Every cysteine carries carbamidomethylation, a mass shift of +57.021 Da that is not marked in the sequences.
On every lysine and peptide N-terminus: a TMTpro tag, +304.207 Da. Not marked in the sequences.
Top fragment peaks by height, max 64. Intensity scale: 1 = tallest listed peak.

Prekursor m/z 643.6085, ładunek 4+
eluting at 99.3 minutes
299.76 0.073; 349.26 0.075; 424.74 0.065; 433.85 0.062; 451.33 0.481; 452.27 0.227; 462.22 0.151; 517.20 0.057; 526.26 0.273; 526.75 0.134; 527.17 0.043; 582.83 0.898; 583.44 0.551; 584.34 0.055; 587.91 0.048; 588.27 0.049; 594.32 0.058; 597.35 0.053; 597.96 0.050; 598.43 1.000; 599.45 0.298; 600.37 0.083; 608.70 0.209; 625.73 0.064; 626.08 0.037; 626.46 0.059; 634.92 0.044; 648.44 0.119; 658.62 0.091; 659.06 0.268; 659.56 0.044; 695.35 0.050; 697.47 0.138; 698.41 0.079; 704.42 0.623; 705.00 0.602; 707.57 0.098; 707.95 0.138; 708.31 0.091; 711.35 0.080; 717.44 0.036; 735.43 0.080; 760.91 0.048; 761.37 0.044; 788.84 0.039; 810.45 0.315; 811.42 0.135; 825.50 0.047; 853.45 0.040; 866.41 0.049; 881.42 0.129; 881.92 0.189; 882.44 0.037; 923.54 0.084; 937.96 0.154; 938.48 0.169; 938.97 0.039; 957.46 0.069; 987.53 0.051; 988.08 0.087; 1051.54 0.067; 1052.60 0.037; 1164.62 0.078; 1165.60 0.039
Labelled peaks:
451.33	y1 +K
598.43	y2 +F
299.76	y2 2+
697.47	y3 +V
349.26	y3 2+
810.45	y4 +L
704.42	y10 2+
760.91	y11 2+ +L
853.45	y13 2+ +GQ
648.44	b3 +FPV
735.43	b4 +S
866.41	b5 +M
923.54	b6 +G
462.22	b6 2+
1051.54	b7 +Q
582.83	b8 2+ +L
881.92	b14 2+
938.48	b15 2+ +L
987.53	b16 2+ +V
717.44	b4-H2O
599.45	y2 isotope
698.41	y3 isotope
811.42	y4 isotope
1052.60	b7 isotope
Proposed peptide: FPVSMGQLPENADALVFK
Probability correct: 0.99
Formula: C106[13C]14H189N23[15N]4O32S; Theoretical neutral mass: 2570.4064 Da; Share of listed intensity explained: 54%; Bond coverage: 10 of 17; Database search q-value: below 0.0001; Protein: Conserved membrane protein in copper uptake, YcnI (KY5_3980, A0A291QBQ3); Organism: Streptomyces formicae; Neutral mass: 2570.405 Da; Residues the ladder does not order: F1-V3, P9-A14

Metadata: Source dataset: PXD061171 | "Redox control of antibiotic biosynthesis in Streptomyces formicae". Origin (species): Streptomyces formicae. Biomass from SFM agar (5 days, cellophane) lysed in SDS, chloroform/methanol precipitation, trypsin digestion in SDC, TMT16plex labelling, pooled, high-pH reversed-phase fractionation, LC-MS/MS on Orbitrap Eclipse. Enzyme used for proteolysis: trypsin. The fragmentation method was CID, and the measurements were made on Orbitrap Eclipse. Low-resolution MS/MS; allow 0.5 m/z on fragment masses.